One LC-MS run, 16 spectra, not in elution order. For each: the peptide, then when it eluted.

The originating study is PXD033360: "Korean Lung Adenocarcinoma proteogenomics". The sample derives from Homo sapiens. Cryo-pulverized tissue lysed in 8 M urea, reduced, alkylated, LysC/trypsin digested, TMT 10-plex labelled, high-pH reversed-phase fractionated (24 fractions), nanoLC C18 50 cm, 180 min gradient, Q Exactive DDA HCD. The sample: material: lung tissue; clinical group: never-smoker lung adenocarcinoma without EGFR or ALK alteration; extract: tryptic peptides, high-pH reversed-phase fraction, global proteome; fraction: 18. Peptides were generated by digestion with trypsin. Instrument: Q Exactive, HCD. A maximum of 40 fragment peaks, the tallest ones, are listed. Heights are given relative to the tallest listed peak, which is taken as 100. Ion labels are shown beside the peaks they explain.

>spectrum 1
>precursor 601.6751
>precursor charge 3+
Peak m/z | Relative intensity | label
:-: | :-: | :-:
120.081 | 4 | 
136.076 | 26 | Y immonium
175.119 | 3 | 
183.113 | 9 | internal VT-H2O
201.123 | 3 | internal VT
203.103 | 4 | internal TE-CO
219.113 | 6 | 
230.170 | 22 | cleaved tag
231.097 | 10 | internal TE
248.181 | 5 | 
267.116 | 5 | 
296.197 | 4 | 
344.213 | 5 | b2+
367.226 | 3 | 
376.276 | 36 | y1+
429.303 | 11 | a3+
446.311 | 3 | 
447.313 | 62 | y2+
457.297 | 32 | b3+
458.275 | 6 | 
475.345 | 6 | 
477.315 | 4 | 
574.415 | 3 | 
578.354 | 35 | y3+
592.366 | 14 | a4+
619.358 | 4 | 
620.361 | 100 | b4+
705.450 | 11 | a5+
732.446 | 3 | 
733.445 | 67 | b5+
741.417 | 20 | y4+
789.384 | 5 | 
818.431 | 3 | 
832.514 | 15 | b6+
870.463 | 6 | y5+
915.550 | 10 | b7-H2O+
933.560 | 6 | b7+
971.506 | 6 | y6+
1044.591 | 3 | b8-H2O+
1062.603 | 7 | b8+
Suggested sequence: (+229.16)-GGLYIVTEYMAK(+229.16) - confident
Eluted at 169.2 min

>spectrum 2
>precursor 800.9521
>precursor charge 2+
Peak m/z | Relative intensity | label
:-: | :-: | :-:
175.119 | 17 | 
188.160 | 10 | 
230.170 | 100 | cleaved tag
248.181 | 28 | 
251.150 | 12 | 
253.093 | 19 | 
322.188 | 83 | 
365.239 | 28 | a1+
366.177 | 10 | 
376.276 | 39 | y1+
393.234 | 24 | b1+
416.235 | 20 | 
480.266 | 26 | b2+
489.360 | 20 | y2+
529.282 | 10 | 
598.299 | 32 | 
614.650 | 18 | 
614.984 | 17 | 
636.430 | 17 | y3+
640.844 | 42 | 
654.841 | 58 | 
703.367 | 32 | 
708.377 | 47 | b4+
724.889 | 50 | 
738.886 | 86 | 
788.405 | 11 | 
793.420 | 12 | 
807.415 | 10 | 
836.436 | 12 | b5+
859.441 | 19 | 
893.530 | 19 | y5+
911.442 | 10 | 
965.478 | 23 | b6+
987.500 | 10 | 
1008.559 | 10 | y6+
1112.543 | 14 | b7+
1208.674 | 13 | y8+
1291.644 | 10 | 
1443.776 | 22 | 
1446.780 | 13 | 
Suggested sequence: (+229.16)-YSIDQEFLK(+229.16) - confident
Eluted at 156.1 min

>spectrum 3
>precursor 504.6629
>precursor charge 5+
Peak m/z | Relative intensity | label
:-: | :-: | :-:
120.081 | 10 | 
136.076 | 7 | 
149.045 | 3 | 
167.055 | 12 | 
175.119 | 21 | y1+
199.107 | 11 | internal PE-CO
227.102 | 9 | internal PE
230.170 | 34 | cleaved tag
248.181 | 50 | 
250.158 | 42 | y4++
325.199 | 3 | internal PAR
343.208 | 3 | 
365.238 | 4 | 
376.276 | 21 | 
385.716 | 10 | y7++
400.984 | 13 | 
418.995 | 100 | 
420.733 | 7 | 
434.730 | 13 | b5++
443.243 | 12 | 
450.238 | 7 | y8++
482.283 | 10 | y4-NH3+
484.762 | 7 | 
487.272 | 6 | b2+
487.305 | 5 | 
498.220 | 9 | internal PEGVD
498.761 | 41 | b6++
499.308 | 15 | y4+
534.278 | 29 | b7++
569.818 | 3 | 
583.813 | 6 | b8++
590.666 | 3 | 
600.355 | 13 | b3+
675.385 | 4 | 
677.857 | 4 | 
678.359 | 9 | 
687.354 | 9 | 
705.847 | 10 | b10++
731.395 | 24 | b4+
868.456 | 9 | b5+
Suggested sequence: (+229.16)-EQLMHQAVEDLPEGVDPARR - confident
Eluted at 140.0 min

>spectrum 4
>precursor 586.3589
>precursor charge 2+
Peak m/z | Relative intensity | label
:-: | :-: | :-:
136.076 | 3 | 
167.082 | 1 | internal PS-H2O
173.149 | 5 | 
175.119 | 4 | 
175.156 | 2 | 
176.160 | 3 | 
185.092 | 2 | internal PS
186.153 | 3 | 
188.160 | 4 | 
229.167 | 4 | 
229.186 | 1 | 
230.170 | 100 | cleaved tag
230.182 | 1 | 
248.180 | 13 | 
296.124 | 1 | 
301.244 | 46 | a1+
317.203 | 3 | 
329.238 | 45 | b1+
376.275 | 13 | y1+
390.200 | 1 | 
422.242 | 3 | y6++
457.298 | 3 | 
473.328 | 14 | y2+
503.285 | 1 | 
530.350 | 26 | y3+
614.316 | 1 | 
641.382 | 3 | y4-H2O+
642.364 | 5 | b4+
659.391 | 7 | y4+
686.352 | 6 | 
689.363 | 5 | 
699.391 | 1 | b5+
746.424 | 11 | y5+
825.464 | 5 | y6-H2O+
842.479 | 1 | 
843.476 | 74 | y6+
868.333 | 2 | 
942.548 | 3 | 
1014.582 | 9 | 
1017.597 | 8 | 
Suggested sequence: (+229.16)-VPSEGPK(+229.16) - confident
Eluted at 101.9 min

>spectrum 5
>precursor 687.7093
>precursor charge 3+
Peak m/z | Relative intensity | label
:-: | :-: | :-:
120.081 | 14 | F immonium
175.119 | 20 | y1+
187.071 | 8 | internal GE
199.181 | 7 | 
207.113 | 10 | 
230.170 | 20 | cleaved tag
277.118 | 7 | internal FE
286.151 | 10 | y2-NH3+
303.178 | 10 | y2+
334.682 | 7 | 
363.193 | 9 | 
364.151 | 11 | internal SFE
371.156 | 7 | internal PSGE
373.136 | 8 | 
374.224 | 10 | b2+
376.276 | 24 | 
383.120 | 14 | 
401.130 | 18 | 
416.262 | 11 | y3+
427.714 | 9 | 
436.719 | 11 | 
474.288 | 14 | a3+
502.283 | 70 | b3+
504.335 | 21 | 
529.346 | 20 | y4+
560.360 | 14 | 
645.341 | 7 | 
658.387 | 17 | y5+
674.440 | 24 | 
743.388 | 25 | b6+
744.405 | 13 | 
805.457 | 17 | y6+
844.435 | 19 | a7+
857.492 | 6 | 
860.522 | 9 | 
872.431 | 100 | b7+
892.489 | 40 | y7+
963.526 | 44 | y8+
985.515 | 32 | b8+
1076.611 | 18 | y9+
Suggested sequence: (+229.16)-GSQPSGELLASFELIQR - confident
Eluted at 169.2 min

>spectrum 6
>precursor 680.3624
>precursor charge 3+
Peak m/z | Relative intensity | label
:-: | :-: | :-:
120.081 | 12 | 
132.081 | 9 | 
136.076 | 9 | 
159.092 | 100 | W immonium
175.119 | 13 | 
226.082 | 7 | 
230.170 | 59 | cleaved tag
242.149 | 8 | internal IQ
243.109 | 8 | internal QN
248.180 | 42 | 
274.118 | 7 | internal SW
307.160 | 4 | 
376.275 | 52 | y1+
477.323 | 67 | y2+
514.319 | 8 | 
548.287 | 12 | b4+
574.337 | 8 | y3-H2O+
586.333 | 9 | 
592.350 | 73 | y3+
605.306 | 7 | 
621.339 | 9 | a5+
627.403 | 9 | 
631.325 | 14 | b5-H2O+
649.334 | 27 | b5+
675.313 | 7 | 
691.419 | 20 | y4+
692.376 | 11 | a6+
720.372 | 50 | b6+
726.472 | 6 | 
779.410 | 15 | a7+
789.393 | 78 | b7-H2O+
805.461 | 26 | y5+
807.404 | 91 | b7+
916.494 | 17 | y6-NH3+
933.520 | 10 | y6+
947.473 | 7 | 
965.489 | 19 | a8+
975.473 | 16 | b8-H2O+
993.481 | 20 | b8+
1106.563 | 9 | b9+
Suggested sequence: (+229.16)-SGSSTASWIQNVDTK(+229.16) - confident
Eluted at 144.6 min

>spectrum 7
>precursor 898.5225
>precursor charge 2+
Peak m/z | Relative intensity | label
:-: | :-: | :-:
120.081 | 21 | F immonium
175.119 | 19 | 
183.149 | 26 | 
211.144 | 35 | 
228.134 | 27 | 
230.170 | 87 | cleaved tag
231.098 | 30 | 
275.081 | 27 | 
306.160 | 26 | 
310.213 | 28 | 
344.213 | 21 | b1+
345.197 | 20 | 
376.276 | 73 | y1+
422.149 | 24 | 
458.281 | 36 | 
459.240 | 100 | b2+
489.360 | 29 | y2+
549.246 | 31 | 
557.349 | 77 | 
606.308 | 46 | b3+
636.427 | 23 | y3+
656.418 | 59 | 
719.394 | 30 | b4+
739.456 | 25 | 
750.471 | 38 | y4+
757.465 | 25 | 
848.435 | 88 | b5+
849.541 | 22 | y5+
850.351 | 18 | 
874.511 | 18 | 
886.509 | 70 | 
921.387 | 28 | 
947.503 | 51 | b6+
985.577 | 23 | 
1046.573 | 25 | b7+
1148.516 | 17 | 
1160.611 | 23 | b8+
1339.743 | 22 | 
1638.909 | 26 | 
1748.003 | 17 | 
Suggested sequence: (+229.16)-NDFLEVVNFLK(+229.16) - confident
Eluted at 179.9 min

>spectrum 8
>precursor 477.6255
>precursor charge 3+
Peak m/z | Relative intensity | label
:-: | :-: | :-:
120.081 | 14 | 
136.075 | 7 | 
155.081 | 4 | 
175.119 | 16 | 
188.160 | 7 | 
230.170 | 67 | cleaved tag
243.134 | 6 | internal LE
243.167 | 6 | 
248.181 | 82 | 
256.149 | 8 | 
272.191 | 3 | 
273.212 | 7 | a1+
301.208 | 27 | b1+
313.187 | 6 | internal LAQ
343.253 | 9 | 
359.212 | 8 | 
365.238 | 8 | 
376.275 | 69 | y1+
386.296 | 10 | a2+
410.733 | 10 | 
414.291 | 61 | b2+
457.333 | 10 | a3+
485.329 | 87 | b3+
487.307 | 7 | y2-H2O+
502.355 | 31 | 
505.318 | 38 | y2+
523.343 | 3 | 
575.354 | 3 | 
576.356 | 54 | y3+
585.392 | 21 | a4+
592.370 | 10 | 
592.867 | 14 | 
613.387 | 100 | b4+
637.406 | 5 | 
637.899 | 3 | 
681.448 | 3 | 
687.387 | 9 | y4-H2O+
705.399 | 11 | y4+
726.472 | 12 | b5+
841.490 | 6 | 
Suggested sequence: (+229.16)-ALAQLEAEK(+229.16) - confident
Eluted at 139.8 min

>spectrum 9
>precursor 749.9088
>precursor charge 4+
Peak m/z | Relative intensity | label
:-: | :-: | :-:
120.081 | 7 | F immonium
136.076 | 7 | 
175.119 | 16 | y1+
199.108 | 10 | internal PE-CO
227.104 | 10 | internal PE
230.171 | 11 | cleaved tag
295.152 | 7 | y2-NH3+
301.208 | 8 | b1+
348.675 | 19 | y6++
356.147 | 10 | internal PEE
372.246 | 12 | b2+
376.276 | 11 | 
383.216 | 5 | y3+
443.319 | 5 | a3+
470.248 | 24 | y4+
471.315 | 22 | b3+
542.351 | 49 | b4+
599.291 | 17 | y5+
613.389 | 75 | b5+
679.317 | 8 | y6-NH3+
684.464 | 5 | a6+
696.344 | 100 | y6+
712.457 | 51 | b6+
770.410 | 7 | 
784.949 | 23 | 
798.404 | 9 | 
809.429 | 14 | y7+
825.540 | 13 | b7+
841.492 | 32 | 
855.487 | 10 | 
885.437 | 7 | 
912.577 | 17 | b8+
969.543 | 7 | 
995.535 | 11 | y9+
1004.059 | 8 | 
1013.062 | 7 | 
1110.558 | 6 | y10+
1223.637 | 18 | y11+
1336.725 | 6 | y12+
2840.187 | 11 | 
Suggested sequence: (+229.16)-AAVAAVLSPEEFM(+15.99)VLLDSVLPESAHR - probable
Eluted at 178.0 min

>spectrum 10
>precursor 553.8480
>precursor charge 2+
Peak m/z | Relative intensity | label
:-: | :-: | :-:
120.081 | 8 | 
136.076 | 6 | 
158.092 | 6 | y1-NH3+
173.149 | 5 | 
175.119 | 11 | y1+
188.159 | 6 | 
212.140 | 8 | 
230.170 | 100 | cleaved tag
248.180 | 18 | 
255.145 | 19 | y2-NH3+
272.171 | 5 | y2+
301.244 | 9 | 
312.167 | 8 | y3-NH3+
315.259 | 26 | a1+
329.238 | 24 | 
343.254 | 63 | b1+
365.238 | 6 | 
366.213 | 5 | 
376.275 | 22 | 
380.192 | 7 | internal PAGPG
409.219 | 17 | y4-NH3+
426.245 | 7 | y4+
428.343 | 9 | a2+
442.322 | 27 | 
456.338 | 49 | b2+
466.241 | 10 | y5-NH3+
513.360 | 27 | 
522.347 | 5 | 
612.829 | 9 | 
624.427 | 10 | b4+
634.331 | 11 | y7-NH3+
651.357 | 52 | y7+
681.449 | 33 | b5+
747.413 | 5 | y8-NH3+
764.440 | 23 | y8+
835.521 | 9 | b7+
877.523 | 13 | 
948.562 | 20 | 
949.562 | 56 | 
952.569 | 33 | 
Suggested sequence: (+229.16)-LLPAGPGPR - confident
Eluted at 127.1 min

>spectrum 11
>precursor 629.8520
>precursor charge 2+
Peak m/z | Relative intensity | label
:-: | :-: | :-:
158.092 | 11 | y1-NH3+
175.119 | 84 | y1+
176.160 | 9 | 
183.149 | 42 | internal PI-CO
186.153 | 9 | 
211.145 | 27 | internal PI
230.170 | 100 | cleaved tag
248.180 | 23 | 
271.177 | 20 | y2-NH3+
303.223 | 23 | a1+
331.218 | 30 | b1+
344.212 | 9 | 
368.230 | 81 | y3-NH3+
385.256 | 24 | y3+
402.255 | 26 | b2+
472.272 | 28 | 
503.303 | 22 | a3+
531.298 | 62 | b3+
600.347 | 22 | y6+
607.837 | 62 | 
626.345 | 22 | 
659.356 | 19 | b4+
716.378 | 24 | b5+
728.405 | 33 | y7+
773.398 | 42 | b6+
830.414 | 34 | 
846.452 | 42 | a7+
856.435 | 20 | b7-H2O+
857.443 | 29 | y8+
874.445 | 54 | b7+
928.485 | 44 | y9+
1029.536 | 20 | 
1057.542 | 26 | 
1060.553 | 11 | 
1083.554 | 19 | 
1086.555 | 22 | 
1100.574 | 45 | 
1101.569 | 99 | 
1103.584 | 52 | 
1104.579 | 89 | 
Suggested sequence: (+229.16)-TAEQGGTPIR - confident
Eluted at 86.0 min

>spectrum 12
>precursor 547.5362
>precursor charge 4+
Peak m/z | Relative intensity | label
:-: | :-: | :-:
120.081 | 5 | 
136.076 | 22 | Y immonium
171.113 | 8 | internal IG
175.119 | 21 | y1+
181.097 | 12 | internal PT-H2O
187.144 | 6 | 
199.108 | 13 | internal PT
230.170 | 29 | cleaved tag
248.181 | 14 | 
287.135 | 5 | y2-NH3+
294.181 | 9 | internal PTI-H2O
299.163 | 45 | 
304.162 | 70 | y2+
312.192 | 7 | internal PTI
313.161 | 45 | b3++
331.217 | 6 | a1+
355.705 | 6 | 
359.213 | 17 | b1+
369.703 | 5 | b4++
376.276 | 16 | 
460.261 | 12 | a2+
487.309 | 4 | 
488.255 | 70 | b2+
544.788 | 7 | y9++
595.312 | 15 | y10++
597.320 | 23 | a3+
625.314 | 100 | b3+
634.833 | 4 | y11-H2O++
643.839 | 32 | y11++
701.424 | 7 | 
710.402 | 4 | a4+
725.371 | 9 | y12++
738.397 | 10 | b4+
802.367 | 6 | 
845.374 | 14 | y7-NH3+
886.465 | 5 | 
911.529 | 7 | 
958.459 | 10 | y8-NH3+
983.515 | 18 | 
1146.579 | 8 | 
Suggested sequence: (+229.16)-EEHIYPTIIGTERDER - confident
Eluted at 116.8 min

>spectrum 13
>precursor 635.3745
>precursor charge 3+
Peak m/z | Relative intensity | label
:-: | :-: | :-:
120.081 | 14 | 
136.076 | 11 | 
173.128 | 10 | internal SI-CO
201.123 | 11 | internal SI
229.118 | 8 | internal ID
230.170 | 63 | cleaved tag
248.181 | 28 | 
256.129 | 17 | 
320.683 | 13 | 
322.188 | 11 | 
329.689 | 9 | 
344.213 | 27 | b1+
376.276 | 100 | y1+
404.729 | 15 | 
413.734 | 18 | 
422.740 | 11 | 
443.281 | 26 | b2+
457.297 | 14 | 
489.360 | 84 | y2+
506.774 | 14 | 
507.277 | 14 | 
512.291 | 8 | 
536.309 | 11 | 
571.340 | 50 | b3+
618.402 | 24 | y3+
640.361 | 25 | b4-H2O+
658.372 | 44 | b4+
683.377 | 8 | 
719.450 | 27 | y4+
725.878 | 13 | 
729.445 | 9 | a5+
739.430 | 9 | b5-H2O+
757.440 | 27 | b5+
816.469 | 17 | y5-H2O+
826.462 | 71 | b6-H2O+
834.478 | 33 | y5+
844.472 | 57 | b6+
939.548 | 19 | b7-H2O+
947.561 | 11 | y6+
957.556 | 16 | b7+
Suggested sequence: (+229.16)-NVQSVSIIDTELK(+229.16) - confident
Eluted at 155.0 min

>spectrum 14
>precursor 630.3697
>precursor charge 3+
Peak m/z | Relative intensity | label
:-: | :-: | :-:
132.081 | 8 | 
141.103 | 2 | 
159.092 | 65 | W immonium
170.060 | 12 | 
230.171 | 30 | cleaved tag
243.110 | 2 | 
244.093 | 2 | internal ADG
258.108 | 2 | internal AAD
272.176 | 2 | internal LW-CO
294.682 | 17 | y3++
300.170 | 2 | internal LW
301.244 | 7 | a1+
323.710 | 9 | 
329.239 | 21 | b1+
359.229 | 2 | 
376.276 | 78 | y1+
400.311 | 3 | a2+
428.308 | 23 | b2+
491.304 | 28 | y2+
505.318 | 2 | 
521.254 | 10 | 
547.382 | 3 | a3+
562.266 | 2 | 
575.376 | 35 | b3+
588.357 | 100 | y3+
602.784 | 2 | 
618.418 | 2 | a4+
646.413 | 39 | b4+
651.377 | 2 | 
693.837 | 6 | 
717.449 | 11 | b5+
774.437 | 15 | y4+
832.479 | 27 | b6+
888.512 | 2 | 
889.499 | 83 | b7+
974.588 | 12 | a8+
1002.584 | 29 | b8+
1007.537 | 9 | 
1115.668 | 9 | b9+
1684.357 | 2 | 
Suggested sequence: (+229.16)-VVFAADGILWPDK(+229.16) - confident
Eluted at 174.4 min

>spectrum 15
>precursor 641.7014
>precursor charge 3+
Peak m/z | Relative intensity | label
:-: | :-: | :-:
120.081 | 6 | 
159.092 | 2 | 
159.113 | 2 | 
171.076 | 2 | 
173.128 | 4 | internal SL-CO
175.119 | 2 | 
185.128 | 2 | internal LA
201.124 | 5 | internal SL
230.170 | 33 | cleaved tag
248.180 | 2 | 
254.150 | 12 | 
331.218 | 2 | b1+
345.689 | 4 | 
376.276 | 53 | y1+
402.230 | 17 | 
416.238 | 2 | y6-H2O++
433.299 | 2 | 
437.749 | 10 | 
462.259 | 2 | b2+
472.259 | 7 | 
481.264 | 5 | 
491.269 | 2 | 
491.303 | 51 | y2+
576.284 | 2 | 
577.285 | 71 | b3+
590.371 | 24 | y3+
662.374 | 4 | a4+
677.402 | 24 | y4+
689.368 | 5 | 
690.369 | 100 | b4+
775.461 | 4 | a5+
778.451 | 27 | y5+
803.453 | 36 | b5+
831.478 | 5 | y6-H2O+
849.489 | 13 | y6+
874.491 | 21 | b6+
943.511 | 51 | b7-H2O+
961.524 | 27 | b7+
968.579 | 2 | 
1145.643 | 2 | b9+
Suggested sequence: (+229.16)-TMDILASLATSVDK(+229.16) - confident
Eluted at 176.2 min

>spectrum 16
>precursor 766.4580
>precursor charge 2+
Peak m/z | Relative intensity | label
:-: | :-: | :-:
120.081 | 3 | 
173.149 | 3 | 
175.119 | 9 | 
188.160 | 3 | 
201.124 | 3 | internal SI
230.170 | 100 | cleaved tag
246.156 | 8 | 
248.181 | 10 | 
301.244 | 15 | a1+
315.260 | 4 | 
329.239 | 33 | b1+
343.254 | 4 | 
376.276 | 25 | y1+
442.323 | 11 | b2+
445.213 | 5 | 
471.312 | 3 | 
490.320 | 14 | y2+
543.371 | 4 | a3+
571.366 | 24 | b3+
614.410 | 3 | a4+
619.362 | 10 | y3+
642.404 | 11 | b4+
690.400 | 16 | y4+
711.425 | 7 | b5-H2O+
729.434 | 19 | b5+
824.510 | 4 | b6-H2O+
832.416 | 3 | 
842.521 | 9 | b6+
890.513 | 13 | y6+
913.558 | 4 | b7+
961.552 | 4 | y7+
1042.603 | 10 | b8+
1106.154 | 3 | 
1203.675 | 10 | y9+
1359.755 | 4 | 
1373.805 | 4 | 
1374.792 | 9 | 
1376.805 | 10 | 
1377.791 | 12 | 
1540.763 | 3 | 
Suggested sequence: (+229.16)-VLEASIAENK(+229.16) - confident
Eluted at 138.7 min